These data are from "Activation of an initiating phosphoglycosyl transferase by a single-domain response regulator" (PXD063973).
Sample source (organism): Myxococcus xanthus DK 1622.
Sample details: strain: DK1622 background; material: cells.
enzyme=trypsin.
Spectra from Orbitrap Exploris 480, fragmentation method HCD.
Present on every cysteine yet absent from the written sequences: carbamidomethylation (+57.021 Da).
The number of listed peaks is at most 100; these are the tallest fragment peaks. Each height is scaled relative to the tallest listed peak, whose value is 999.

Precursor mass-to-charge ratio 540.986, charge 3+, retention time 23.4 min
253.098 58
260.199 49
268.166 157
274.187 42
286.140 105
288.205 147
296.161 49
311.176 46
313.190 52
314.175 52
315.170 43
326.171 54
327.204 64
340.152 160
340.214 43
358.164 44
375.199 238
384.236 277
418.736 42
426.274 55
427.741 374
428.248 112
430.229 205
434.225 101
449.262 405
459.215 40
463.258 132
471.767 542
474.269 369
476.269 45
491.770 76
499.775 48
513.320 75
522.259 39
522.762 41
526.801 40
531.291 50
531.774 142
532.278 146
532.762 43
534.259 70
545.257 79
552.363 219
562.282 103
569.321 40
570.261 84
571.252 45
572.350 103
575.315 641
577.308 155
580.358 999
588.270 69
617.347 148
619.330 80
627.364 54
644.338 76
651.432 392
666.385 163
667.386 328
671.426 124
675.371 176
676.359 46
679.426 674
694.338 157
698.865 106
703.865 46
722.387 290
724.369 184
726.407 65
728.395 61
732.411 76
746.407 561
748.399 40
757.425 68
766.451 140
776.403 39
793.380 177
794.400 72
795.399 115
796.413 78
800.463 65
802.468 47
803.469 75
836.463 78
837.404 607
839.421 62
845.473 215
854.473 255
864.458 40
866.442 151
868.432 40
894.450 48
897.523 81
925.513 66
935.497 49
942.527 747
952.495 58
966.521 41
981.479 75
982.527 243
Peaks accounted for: 434.225 [y4] | 562.282 [y5 +Q] | 675.371 [y6 +L] | 746.407 [y7 +A] | 845.473 [y8 +V] | 942.527 [y9 +P] | 471.767 [y9²⁺] | 384.236 [b4] | 580.358 [b6 +PV] | 679.426 [b7 +V] | 340.214 [b7²⁺] | 545.257 [y5-NH3] | 728.395 [y7-H2O] | 463.258 [y9-NH3²⁺] | 552.363 [a6] | 651.432 [a7] | 268.166 [int PVA]
First choice: RAGVPVVPVALQGTEK (almost certain, 99%)
Mods: none | Elemental formula: C72H125N21O21 | Calculated mass: 1619.9359 Da | Share of listed intensity explained: 37% | Bonds covered: 8 of 15 | Protein match: Acyltransferase domain protein (MXAN_6017, Q1CZM1) | Position in protein: 148-163
Probable second peptide in the scan: VDAAFFPEGK (2+, m/z 540.77): 286.140 [b3] | 430.229 [y4] | 724.369 [y6] | 866.442 [y8]